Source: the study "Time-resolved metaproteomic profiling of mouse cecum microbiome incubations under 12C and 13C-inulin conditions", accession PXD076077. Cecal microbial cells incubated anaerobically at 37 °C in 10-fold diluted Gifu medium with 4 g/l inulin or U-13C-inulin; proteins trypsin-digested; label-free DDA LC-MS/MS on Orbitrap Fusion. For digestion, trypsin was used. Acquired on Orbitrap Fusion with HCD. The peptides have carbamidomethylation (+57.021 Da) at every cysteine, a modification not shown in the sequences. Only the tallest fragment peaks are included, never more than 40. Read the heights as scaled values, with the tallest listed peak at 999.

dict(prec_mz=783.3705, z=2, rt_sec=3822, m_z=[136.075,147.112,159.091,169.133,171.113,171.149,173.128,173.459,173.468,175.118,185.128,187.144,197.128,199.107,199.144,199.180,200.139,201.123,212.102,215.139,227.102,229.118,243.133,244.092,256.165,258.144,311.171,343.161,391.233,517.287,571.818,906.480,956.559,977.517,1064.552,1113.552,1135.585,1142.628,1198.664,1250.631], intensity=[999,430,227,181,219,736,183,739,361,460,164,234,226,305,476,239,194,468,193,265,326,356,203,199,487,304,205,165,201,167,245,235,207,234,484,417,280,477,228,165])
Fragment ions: 175.118 is y1 +R, 517.287 is y4 +GWV, 906.480 is y7 +EFL, 977.517 is y8 +A, 1064.552 is y9 +S, 1135.585 is y10 +A, 159.091 is imm. W
Leading candidate: GGSNDASAEFLGWVR
Conf.: confident
Modifications: none
Formula: C68H100N20O23
Calculated mass: 1564.7270 Da
Precursor error: -0.4 ppm
Intensity explained: 16%
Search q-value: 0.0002
Neutral mass: 1564.726 Da
Order not fixed by the main ion series: G1-D5, E9-L11, G12-V14